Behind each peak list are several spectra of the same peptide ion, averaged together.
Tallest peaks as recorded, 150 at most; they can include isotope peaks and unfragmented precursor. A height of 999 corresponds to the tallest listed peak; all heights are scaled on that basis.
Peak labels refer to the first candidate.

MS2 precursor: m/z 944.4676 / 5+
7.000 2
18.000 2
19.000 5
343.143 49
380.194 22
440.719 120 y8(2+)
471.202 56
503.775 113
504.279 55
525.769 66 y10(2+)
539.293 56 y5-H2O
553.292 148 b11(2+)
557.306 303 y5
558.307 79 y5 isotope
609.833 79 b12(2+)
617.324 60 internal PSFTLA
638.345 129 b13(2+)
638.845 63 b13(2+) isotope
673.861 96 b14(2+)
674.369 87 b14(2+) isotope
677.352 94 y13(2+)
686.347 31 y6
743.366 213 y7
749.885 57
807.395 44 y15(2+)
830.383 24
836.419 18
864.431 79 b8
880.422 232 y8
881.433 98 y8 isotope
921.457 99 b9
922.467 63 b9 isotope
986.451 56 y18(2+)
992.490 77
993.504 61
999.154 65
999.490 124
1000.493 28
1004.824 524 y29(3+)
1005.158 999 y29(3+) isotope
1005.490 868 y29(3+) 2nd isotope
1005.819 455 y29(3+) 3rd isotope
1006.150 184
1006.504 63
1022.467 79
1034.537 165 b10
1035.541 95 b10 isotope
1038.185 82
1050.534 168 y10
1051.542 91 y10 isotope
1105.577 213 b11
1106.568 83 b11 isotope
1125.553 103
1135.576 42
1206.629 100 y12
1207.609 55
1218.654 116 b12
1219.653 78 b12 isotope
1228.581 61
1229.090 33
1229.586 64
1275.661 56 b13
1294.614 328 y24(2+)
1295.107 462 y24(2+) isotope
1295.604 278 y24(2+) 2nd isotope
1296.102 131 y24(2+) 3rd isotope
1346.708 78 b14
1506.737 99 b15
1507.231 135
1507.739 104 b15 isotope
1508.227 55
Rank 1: LNNQGHSIGIALGAC[+57.0215]TVPAAGKPSFTLADNEMEFGVGIHGEPGIDR
Chance of being right: 0.90
Formula: C204H321N59O66S2 | Calculated mass: 4717.3017 Da | Intensity explained: 82% | Organism: Escherichia coli

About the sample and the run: Organism of origin: Escherichia coli. Ions fragmented via HCD.